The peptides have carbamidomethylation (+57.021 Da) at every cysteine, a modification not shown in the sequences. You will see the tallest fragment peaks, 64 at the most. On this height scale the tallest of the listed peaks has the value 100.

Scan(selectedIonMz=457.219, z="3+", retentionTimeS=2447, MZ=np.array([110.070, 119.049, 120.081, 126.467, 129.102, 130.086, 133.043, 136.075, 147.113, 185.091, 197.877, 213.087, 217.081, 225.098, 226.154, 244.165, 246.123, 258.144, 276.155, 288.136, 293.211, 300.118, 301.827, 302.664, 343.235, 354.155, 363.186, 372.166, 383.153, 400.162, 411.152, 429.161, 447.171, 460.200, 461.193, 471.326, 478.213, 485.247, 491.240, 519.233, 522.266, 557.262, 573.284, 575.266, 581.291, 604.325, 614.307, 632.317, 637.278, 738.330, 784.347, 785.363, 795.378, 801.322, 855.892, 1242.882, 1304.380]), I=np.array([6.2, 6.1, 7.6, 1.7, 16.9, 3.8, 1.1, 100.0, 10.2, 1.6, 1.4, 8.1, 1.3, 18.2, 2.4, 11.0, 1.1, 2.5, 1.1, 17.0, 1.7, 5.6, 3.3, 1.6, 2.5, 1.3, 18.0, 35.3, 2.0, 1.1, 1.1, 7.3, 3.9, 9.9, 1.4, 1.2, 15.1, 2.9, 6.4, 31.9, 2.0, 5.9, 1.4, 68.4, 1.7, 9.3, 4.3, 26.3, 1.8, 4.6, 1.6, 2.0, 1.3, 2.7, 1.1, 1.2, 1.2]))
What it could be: {"SHFFLYPDSEK": "99%"}
Modified residues: none
Elemental formula: C65H88N14O19
Calculated mass: 1368.6350 Da
Intensity explained: 86%
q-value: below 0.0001
Protein: beta-galactosidase (SMACR_06980, A0A8S8ZLJ7)
Position in protein: 27-37
Species: Sordaria macrospora
Order not shown by the fragments: S1-H2
Fragment annotation:
110.07  immonium H
120.08  immonium F
129.10  y1-H2O
130.09  y1-NH3
136.08  immonium Y
147.11  y1
185.09  int(PD-CO)
213.09  int(PD)
217.08  int(SE)
225.10  b2
258.14  y2-H2O
276.16  y2
288.14  y5 2+
300.12  int(PDS)
354.16  b3-H2O
363.19  y3
372.17  b3
429.16  int(PDSE)
460.20  y4-H2O
478.21  y4
491.24  a4
519.23  b4
575.27  y5
604.33  a5
614.31  b5-H2O
632.32  b5
738.33  y6
795.38  b6

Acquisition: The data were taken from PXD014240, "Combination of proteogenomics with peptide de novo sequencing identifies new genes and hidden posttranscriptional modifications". The sample analysed here came from Sordaria macrospora. Recorded for this sample: strain: R19027 (wild type); genotype: wild type; genome: PRJNA391581; material: mycelium; time: 7 days; medium: BMM liquid medium; method: trypsin digestion, pH 8. Proteolysis was carried out with trypsin.